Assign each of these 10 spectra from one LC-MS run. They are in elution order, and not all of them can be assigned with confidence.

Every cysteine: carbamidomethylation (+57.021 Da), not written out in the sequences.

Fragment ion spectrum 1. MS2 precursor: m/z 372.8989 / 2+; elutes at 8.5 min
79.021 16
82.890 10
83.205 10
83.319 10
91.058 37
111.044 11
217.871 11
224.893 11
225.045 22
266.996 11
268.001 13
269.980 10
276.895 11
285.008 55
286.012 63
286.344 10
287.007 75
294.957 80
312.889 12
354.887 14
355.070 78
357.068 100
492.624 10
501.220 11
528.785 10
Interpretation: unknown

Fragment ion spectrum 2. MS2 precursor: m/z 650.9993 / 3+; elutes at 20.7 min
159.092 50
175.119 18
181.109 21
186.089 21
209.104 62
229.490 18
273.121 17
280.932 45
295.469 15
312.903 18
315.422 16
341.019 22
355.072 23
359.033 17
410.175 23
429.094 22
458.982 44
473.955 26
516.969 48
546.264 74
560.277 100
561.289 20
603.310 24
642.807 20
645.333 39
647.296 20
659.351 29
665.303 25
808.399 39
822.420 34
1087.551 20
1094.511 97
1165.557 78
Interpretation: not identified

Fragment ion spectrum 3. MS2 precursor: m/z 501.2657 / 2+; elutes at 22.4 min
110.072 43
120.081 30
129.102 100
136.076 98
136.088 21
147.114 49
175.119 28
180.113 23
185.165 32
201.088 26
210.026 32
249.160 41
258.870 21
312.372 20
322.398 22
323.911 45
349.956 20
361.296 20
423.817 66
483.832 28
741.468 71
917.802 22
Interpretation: no confident match

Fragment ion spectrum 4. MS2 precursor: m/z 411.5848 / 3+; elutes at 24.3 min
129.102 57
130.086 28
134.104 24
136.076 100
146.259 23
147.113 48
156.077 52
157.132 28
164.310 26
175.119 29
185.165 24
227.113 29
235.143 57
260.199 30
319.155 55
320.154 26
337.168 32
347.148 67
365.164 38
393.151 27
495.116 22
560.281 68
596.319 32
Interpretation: no peptide assigned

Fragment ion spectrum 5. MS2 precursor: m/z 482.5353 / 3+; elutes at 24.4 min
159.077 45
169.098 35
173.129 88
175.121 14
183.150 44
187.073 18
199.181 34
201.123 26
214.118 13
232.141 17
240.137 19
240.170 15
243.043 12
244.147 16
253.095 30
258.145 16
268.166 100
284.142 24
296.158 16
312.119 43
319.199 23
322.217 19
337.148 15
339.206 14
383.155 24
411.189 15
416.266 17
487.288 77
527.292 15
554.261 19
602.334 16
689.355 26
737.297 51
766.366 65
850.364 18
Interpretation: unknown

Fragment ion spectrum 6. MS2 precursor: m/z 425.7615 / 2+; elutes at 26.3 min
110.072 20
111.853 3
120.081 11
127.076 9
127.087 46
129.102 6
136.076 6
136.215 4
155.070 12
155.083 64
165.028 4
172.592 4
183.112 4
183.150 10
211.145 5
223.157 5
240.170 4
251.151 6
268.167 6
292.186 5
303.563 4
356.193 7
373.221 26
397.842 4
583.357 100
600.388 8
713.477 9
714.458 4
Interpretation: unassigned

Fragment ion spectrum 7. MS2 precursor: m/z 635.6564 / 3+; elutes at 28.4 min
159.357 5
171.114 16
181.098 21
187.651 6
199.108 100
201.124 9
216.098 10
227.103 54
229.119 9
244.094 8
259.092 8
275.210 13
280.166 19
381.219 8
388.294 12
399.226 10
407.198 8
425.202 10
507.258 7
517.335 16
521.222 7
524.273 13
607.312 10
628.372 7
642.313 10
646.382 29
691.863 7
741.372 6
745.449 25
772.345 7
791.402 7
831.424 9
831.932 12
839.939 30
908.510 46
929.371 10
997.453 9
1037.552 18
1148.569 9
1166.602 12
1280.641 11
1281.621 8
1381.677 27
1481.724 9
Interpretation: no peptide assigned

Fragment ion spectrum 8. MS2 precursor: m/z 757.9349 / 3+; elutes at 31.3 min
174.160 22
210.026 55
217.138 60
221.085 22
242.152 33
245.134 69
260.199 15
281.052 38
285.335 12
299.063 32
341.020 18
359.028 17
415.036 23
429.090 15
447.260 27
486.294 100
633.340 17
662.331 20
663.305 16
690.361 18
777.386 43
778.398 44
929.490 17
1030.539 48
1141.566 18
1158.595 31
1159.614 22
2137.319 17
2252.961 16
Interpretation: unidentified

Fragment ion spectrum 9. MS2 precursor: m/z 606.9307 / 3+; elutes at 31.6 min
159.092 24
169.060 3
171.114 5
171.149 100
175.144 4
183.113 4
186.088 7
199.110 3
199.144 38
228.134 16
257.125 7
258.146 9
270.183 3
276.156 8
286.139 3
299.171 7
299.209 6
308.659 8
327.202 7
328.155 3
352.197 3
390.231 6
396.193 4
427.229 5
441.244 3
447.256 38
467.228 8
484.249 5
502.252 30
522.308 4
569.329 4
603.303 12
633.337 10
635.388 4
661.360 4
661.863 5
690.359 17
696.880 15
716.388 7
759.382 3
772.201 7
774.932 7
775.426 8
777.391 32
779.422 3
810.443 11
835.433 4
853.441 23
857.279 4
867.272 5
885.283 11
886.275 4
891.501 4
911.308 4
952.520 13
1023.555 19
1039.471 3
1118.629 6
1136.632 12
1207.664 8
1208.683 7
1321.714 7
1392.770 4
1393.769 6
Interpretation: not identified

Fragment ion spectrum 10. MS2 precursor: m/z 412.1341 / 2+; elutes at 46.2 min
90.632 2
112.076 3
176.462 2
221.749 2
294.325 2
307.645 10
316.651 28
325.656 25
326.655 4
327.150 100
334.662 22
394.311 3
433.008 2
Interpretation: no confident match

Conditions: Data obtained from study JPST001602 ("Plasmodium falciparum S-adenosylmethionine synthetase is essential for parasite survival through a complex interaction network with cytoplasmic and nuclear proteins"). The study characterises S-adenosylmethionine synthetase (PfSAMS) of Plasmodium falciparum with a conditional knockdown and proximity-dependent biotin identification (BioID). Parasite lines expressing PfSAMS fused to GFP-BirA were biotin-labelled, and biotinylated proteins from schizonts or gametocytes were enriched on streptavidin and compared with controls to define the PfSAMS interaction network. Recorded for this sample: organism: Plasmodium falciparum; strain: NF54; extract: streptavidin pull-down of biotinylated proteins; method: nanoLC-MS/MS Orbitrap Exploris 480 DDA positive mode. Proteolysis was carried out with trypsin. Fragmented using HCD.